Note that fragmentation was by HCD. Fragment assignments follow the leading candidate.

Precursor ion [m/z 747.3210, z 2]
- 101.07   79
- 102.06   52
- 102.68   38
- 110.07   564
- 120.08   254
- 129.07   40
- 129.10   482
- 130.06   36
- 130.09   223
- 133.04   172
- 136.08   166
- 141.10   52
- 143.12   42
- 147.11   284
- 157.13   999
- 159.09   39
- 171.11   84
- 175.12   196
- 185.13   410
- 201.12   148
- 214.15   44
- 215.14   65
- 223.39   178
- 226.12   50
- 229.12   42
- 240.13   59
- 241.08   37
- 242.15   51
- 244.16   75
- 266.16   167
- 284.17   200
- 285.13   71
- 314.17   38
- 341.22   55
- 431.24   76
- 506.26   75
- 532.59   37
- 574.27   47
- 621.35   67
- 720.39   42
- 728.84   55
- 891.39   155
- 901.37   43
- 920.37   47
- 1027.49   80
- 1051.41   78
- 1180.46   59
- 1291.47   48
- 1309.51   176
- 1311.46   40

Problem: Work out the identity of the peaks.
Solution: 147.11: y(1) | 284.17: y(2) | 431.24: y(3) | 891.39: y(6) | 1051.41: y(7) | 1180.46: y(8) | 1309.51: y(9) | 185.13: b(2) | 314.17: b(3) | 129.10: y(1)-H2O | 130.09: y(1)-NH3 | 266.16: y(2)-H2O | 157.13: a(2) | 285.13: internal FH | 102.06: Imm-E | 110.07: Imm-H | 120.08: Imm-F | 133.04: Imm-C(cam) | 159.09: Imm-W

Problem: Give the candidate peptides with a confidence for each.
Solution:
#1 AIEEC(cam)C(cam)NWFHK, 0.99

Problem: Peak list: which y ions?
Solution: y1, y2, y3, y6, y7, y8 and y9.

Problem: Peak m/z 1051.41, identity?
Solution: m/z 1051.41 represents y(7), namely the last 7 residues (CCNWFHK), charge 1+.